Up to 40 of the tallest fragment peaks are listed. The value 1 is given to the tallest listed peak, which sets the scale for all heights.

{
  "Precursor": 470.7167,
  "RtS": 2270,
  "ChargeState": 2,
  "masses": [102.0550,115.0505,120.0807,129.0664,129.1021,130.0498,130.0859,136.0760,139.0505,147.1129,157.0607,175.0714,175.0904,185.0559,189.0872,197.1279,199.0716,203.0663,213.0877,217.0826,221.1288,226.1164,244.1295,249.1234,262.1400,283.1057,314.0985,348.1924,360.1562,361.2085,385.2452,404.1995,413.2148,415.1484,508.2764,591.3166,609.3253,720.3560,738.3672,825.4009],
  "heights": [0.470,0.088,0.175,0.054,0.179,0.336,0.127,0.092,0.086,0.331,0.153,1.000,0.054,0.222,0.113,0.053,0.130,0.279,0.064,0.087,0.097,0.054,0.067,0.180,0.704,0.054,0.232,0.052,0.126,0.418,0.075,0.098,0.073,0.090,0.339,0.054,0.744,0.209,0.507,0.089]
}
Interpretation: DSETFVDK
How sure: very high
Formula: C40H61N9O17 | Calculated mass: 939.4185 Da | Mass error: +0.3 ppm | Explained intensity: 84% | Protein: Uncharacterized protein (RvY_05556-1, A0A1D1UW02) | Position in protein: 224-231 | Species: Ramazzottius varieornatus | Order not fixed by the main ion series: none
Matched peaks: 102.06 is immonium E, 120.08 is immonium F, 129.10 is y1-H2O, 130.09 is y1-NH3, 147.11 is y1, 175.07 is a2, 185.06 is b2-H2O, 189.09 is int(SE-CO), 199.07 is int(SE-H2O), 203.07 is b2, 217.08 is int(SE), 221.13 is int(TF-CO), 244.13 is y2-H2O, 249.12 is int(TF), 262.14 is y2, 314.10 is b3-H2O, 348.19 is int(TFV), 361.21 is y3, 404.20 is y7-H2O++, 415.15 is b4-H2O, 508.28 is y4, 591.32 is y5-H2O, 609.33 is y5, 720.36 is y6-H2O, 738.37 is y6, 825.40 is y7

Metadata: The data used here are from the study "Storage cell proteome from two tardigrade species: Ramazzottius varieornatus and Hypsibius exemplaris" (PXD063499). Organisms in this study: Ramazzottius varieornatus and Hypsibius exemplaris. Sample details: material: storage cells; treatment: starved 48 h. Proteins were subjected to digestion with trypsin. The mass spectrometer used was Orbitrap Exploris 480, with HCD as the fragmentation method.